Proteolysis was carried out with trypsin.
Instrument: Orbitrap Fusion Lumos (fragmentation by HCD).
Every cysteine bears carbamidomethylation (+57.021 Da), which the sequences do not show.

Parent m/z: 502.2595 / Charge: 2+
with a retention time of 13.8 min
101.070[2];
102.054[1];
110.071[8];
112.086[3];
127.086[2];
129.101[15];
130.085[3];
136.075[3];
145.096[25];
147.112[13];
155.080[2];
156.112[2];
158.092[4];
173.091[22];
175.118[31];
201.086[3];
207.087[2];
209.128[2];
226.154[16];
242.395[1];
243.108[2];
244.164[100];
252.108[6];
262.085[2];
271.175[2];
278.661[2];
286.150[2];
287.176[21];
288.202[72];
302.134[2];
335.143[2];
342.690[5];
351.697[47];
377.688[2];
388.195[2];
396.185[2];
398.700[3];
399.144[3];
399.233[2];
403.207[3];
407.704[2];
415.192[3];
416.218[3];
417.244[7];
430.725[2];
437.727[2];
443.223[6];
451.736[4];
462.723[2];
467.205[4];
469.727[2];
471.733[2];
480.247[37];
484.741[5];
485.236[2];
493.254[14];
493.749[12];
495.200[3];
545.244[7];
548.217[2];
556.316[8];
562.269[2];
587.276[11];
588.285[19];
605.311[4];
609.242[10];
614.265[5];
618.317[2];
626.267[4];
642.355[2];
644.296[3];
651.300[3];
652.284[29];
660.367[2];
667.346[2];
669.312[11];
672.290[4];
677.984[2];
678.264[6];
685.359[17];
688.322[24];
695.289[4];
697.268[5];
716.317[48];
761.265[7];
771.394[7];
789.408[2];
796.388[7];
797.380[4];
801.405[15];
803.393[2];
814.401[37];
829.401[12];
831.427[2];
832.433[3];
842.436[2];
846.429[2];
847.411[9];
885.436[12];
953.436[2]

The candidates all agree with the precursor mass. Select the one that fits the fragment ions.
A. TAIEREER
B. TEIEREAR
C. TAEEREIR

TAEEREIR, candidate C.

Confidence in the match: 99%
Interpreted peaks:
ion	m/z
imm E	102.054
imm R-NH3	112.086
a2	145.096
b2-H2O	155.080
y1-NH3	158.092
b2	173.091
y1	175.118
internal AE	201.086
y2-NH3	271.175
y4-NH3(2+)	278.661
internal ER	286.150
y4(2+)	287.176
y2	288.202
b3	302.134
y5-H2O(2+)	342.690
y5(2+)	351.697
y3-H2O	399.233
y6-NH3(2+)	407.704
internal EER	415.192
y6(2+)	416.218
y3	417.244
y7-NH3(2+)	443.223
y7(2+)	451.736
parent-H2O(2+)	493.254
parent-NH3(2+)	493.749
y4-NH3	556.316
b5	587.276
y5-NH3	685.359
a6	688.322
b6	716.317
a7	801.405
y6-NH3	814.401
b7	829.401
y6	831.427
y7-NH3	885.436